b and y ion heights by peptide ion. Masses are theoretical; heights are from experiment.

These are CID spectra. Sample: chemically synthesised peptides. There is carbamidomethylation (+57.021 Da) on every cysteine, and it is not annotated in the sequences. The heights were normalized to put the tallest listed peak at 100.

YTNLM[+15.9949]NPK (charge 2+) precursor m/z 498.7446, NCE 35
244.166/5% y2
265.118/27% b2
358.208/8% y3
366.689/5% y6 2+
379.161/6% b3
417.213/4% y7 2+
492.245/4% b4
505.244/14% y4
618.328/18% y5
639.281/6% b5
732.371/100% y6
753.324/4% b6
833.419/11% y7

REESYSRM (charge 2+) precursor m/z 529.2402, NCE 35
286.151/8% b2
415.194/25% b3
454.715/100% b7 2+
502.226/12% b4
643.287/29% y5
665.289/25% b5
752.321/17% b6
772.329/17% y6
901.372/17% y7

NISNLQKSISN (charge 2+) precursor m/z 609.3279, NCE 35
220.093/36% y2
228.134/15% b2
315.166/3% b3
333.177/5% y3
420.209/10% y4
429.209/5% b4
443.243/8% b8 2+
495.764/10% y9 2+
499.785/10% b9 2+
542.293/31% b5
543.301/41% b10 2+
548.304/36% y5
552.306/44% y10 2+
670.352/18% b6
676.362/31% y6
789.446/18% y7
798.447/18% b7
885.479/13% b8
903.489/15% y8
990.521/67% y9
998.563/100% b9
1085.595/26% b10
1103.605/3% y10

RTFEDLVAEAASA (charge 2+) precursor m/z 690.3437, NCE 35
319.161/2% y4
431.227/1% b7 2+
448.204/3% y5
519.241/6% y6
531.267/9% b9 2+
534.267/2% b4
566.785/26% b10 2+
602.304/54% b11 2+
618.309/5% y7
645.820/100% b12 2+
649.294/3% b5
762.378/2% b6
861.446/12% b7
932.484/7% b8
1061.526/12% b9
1132.563/6% b10
1203.600/7% b11

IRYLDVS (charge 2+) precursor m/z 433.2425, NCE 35
205.118/8% y2
270.192/7% b2
320.145/7% y3
331.187/2% b5 2+
376.701/3% y6 2+
380.721/90% b6 2+
546.340/16% b4
596.293/6% y5
661.367/27% b5
760.435/100% b6

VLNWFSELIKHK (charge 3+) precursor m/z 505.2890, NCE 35
213.160/13% b2
284.172/2% y2
327.203/4% b3
427.758/1% y7 2+
594.332/11% y9 2+
651.354/100% y10 2+
684.377/1% b11 2+
707.896/25% y11 2+

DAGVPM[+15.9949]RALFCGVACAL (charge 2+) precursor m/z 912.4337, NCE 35
343.161/7% b4
363.170/13% y3
434.207/19% y4
464.239/1% b9 2+
533.275/2% y5
587.249/2% b6
590.297/10% y6
617.789/2% b11 2+
619.313/5% y11 2+
646.300/8% b12 2+
692.830/2% y12 2+
695.834/17% b13 2+
731.352/32% b14 2+
741.357/100% y13 2+
743.350/9% b7
750.327/44% y7
790.891/13% y14 2+
811.368/85% b15 2+
814.388/16% b8
819.402/7% y15 2+
846.886/90% b16 2+
854.920/24% y16 2+
897.396/38% y8
927.472/49% b9
1010.480/10% y9
1074.540/59% b10
1081.517/5% y10
1234.571/23% b11
1237.618/5% y11
1291.592/5% b12
1390.661/69% b13
1461.698/38% b14
1481.706/34% y13

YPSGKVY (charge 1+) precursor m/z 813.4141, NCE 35
261.123/3% b2
348.155/5% b3
405.177/5% b4
409.245/4% y3
466.266/11% y4
533.272/85% b5
553.298/7% y5
632.340/100% b6
650.351/15% y6

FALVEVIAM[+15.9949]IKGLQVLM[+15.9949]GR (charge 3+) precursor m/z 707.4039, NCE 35
219.113/9% b2
232.140/3% y2
296.168/2% y5 2+
332.197/18% b3
360.197/4% y6 2+
379.176/5% y3
416.739/3% y7 2+
431.265/14% b4
445.250/1% y8 2+
492.260/24% y4
509.297/10% y9 2+
560.308/15% b5
565.839/4% y10 2+
591.328/19% y5
616.360/7% b11 2+
639.357/33% y11 2+
644.870/14% b12 2+
659.376/16% b6
674.876/60% y12 2+
701.412/10% b13 2+
719.387/16% y6
731.418/52% y13 2+
765.442/19% b14 2+
772.460/18% b7
780.952/40% y14 2+
814.976/12% b15 2+
832.471/3% y7
843.497/12% b8
845.473/100% y15 2+
871.518/7% b16 2+
889.492/16% y8
895.007/57% y16 2+
945.036/5% b17 2+
951.549/63% y17 2+
973.546/6% b18 2+
987.068/8% y18 2+
990.533/5% b9
1017.587/3% y9
1103.617/10% b10
1231.712/2% b11
1288.733/3% b12
1401.817/2% b13

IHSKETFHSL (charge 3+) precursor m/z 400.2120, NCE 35
132.102/2% y1
178.600/2% y3 2+
219.134/9% y2
251.150/23% b2
252.134/3% y4 2+
298.164/4% b5 2+
338.182/3% b3
466.277/25% b4
474.743/52% y8 2+
490.751/13% b8 2+
503.261/3% y4
534.267/60% b9 2+
543.272/100% y9 2+
604.309/5% y5
733.352/3% y6

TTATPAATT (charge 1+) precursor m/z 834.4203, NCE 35
274.140/1% b3
460.240/100% y5
543.277/6% b6
561.288/20% y6
614.314/37% b7
632.325/7% y7
715.362/31% b8

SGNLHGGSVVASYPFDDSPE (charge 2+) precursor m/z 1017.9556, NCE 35
332.145/2% y3
447.172/1% y4
509.247/2% b5
562.199/14% y5
623.290/2% b7
709.268/2% y6
710.322/3% b8
794.873/3% b16 2+
806.320/100% y7
809.390/13% b9
832.365/3% y16 2+
852.387/4% b17 2+
888.907/3% y17 2+
895.903/15% b18 2+
908.458/39% b10
944.429/16% b19 2+
945.929/6% y18 2+
969.384/33% y8
974.440/6% y19 2+
979.496/31% b11
1056.416/16% y9
1066.528/24% b12
1127.453/22% y10
1226.521/10% y11
1229.591/69% b13
1325.590/2% y12
1326.644/2% b14
1473.712/8% b15
1526.665/3% y15
1588.739/4% b16
1703.766/6% b17
1790.798/20% b18